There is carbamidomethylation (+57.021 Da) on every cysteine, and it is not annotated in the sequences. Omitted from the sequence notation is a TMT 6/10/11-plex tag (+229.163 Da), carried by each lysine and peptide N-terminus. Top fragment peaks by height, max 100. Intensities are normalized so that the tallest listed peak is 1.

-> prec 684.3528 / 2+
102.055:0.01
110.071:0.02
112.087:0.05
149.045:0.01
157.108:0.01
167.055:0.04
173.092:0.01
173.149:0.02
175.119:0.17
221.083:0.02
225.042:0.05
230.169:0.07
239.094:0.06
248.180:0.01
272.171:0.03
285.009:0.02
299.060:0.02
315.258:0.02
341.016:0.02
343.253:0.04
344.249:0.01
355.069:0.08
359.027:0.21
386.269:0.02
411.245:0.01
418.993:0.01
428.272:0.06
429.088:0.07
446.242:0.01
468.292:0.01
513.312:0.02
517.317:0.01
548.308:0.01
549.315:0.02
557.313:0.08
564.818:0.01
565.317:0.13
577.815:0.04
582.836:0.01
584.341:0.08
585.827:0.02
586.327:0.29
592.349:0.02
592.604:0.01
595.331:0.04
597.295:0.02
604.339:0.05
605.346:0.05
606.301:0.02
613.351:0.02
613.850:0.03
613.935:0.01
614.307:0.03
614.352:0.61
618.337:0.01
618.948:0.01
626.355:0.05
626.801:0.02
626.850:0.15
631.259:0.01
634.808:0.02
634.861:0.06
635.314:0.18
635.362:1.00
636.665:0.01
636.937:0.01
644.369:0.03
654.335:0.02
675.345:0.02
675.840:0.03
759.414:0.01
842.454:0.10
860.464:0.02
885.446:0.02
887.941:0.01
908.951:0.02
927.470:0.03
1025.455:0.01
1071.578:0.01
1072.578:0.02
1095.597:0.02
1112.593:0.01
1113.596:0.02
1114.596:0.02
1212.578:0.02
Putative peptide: LSSGGQT[Phospho]PRR
Est. probability: 99%
Other candidates: none
PTMs: phosphorylation on T7
Intensity explained: 36%
Bond coverage: 5 of 9
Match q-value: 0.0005
Species: Danio rerio
Observed mass: 1366.691 Da
Order not fixed by the main ion series: G4-Q6, P8-R9
Explained peaks:
* 112.087 = imm. R-NH3
* 157.108 = y1-H2O
* 175.119 = y1
* 230.169 = tag ion
* 315.258 = a1
* 343.253 = b1
* 411.245 = y3-NH3
* 428.272 = y3
* 517.317 = b3
* 548.308 = b9-H3PO4++
* 597.295 = b9++
* 613.351 = b5-H2O
* 635.362 = precursor-H3PO4++
* 675.345 = precursor-H2O++
* 675.840 = precursor-NH3++
* 759.414 = b6
* 842.454 = b7-H3PO4
* 927.470 = y9-H3PO4
* 1025.455 = y9
* 1095.597 = b9-H3PO4

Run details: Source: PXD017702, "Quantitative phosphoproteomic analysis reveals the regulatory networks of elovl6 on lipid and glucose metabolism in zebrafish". The sample was prepared from Danio rerio. Recorded for this sample: material: liver; extract: IMAC phosphopeptide enrichment; tmt mix: wild type and elovl6 knockout livers. The proteins were cleaved with trypsin. Fragment spectra were generated by HCD and measured on Q Exactive Plus.